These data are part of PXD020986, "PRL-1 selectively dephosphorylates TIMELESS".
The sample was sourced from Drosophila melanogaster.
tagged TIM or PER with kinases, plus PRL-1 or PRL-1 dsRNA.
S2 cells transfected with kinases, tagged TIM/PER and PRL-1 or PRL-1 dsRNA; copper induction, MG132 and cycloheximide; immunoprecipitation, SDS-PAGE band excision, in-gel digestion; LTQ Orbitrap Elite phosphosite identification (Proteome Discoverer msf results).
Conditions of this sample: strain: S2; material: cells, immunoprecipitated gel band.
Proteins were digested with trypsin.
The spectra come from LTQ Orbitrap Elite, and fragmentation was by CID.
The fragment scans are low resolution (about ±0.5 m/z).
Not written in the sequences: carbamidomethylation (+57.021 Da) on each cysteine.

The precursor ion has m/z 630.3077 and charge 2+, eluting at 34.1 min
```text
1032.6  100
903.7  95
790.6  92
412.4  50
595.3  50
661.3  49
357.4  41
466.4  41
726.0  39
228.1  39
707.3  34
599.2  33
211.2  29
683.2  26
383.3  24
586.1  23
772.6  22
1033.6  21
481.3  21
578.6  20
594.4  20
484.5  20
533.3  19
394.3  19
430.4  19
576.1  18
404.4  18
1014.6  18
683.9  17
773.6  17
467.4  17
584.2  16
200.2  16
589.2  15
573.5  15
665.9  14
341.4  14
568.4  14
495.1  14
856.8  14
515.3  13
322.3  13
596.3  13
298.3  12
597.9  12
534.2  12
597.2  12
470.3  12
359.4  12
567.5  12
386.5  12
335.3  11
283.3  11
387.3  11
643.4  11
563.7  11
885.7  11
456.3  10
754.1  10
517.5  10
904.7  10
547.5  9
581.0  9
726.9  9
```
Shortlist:
  NLELEQEQEK - 99%
Mods: none
Elemental formula: C52H86N14O22
Bond coverage: 7 of 9
Organism: Drosophila melanogaster
Measured neutral mass: 1258.601 Da
Peak annotations: y3 = 404.4 | y4 = 533.3 | y5 = 661.3 | y6 = 790.6 | y7 = 903.7 | y8 = 1032.6 | y9++ = 573.5 | b2 = 228.1 | b3 = 357.4 | b4 = 470.3 | b5 = 599.2 | b2-NH3 = 211.2 | a2 = 200.2 | y7 isotope = 904.7 | y8 isotope = 1033.6